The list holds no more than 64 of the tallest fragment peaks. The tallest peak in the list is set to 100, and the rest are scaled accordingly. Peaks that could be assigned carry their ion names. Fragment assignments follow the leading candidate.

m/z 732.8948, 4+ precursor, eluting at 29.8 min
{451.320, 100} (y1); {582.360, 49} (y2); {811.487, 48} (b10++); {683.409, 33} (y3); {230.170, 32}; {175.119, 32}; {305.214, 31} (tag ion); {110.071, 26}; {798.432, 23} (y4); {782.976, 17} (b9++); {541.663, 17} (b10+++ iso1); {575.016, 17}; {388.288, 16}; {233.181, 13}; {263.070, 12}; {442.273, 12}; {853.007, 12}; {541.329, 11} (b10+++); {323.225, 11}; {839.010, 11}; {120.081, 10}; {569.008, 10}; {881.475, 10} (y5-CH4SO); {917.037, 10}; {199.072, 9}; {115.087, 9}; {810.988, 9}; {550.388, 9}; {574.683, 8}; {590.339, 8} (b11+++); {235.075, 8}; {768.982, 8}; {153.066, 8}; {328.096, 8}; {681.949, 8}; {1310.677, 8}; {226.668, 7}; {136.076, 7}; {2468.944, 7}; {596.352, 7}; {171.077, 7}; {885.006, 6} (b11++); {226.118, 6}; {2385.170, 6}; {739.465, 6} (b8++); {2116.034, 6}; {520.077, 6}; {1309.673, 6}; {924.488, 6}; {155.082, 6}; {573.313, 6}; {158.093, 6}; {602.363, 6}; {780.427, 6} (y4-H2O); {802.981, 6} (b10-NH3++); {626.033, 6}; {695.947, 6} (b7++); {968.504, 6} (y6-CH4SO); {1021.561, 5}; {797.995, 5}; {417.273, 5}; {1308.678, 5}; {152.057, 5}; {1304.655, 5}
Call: [+304.2071]-K[+304.2071]GRPMVISSGM[+15.9949]QSM[+15.9949]DTMK[+304.2071] (firm)
Modified residues: a TMTpro tag on the N-terminus, a TMTpro tag on K1, oxidation on M11, oxidation on M14 and a TMTpro tag on K18; Calculated monoisotopic mass: 2927.5523 Da; Mass error: -0.7 ppm; Backbone bonds with an ion: 9 of 17; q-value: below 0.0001; Source protein: N-acetylneuraminate-9-phosphate synthase (NANS, Q9NR45); Order not fixed by the main ion series: K1-I7, Q12-M14

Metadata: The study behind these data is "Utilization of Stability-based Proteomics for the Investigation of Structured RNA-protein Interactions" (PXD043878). Organism(s): Homo sapiens. Peptides were generated by digestion with trypsin. The mass spectrometer used was Orbitrap Exploris 480, with HCD as the fragmentation method.